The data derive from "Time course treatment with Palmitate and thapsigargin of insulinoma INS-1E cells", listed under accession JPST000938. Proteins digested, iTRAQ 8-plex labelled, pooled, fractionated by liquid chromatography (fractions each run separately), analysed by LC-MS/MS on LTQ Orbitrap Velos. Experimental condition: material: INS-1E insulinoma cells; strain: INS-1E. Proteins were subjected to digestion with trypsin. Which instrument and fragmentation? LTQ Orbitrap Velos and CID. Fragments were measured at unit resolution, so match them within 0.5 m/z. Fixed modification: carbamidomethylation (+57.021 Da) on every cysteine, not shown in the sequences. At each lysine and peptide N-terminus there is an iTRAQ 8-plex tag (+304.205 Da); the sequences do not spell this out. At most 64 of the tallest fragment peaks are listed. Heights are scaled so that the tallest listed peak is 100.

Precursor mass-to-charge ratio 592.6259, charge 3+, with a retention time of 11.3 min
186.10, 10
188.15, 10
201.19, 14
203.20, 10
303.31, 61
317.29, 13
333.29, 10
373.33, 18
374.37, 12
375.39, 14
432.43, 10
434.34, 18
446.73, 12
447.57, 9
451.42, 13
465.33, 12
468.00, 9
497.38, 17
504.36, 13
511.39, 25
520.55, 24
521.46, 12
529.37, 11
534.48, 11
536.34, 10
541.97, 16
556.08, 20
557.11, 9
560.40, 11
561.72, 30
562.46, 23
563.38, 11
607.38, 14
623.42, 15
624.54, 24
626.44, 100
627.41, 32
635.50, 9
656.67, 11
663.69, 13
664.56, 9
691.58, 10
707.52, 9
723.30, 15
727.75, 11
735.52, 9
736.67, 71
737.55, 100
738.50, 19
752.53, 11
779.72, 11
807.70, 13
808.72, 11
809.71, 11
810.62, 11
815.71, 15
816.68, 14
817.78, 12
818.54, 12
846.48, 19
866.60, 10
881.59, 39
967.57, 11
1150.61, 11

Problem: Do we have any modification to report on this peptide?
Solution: None.

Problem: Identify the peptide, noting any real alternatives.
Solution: CAAEREEPPEQR (99%)

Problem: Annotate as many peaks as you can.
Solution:
303.31	y2
432.43	y3
465.33	b1
511.39	b6++ or y4-H2O
529.37	y4
536.34	b2
607.38	b3
624.54	b8++
626.44	y5
627.41	y5 isotope
656.67	y11++
736.67	b4
737.55	b10++
1150.61	b7

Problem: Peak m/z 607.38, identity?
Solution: At m/z 607.38 the ion is b3, which denotes the first 3 residues (CAA), charge 1+.